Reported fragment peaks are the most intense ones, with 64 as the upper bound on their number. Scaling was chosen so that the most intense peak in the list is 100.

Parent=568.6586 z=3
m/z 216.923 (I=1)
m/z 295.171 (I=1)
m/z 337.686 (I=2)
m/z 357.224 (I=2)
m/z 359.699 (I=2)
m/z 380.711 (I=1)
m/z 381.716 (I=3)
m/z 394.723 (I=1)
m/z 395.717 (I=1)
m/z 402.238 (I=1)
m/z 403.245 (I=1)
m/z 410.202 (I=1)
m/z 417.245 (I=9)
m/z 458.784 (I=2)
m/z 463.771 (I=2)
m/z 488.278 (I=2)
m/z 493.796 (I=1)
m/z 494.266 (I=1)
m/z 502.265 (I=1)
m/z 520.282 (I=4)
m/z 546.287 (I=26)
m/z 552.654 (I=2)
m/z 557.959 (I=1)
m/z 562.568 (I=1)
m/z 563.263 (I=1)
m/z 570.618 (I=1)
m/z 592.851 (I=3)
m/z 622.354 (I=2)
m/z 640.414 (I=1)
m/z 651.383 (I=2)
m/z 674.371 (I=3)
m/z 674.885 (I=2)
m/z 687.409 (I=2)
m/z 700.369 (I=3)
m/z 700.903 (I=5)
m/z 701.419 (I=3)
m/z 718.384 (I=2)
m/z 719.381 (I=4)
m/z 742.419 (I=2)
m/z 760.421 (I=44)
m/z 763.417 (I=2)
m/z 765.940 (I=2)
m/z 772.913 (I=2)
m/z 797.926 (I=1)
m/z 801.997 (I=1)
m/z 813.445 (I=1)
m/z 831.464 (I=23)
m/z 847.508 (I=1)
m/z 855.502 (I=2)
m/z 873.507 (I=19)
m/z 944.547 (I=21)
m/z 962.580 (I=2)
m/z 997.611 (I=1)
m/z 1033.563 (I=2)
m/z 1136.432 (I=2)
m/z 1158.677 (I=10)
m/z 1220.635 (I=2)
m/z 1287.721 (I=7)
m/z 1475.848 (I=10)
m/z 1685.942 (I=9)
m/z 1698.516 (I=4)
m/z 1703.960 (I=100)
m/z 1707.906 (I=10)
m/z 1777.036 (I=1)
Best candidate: LDKYPTLLK[hydroxyisobutyryl]ELER
Estimated confidence: 0.90
Other candidates: none in contention
Modified residues: hydroxyisobutyrylation on K9
Share of listed intensity explained: 77%
Bond coverage: 9 of 12
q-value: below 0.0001
Protein: Rho guanine nucleotide exchange factor 7 (Arhgef7, Q9ES28)
Protein's organism: Mus musculus
Observed mass: 1702.954 Da
Labelled peaks:
417.245: y3
546.287: y4
760.421: y5
380.711: y5²⁺
873.507: y6
493.796: y7²⁺
592.851: y9²⁺
674.371: y10²⁺
1475.848: y11
520.282: b4
718.384: b6
831.464: b7
944.547: b8
1158.677: b9
1287.721: b10
700.903: b11²⁺
742.419: y5-H2O
855.502: y6-H2O
502.265: b4-H2O
700.369: b6-H2O
813.445: b7-H2O
463.771: b8-H2O²⁺
1703.960: parent

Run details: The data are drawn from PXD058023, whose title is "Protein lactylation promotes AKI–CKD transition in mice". Sampled organism(s): Mus musculus. Protease for the digest: trypsin. Data acquired on timsTOF Pro. Where isotope peaks gave a fragment's charge, it was converted to its singly charged m/z.